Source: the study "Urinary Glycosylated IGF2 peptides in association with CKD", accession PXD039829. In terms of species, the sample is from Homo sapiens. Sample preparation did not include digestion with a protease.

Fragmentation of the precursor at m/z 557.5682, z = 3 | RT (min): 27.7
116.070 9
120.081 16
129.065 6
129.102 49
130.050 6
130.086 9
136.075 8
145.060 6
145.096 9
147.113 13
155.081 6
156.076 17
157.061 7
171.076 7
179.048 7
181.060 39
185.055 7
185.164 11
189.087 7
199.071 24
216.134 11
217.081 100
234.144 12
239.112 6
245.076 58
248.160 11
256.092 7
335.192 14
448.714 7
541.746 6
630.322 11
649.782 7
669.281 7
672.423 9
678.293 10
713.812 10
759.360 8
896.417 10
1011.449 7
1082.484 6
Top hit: DEAGSEADHEGTHSTK
Match confidence: high
Modifications: none; Formula: C65H99N21O31; Mass error: +0.7 ppm; Share of listed intensity explained: 65%; Bond coverage: 11 of 15; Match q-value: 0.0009; From protein: Fibrinogen alpha chain (FGA, P02671); Protein positions: 605-620; Protein's organism: Homo sapiens; Residues the ladder does not order: D1-E2, S5-E6, G11-H13
Ion assignments: y2-NH3++ = 116.070; AG internal = 129.065; y1-H2O = 129.102; y1-NH3 = 130.086; GS internal = 145.060; y1 = 147.113; ST-H2O internal = 171.076; ST internal = 189.087; a2 = 217.081; TH internal = 239.112; b2 = 245.076; y2 = 248.160; y3 = 335.192; y8++ = 448.714; y10++ = 541.746; y6 = 630.322; y12++ = 649.782; y13++ = 678.293; y14++ = 713.812; y7 = 759.360; y8 = 896.417; y9 = 1011.449; y10 = 1082.484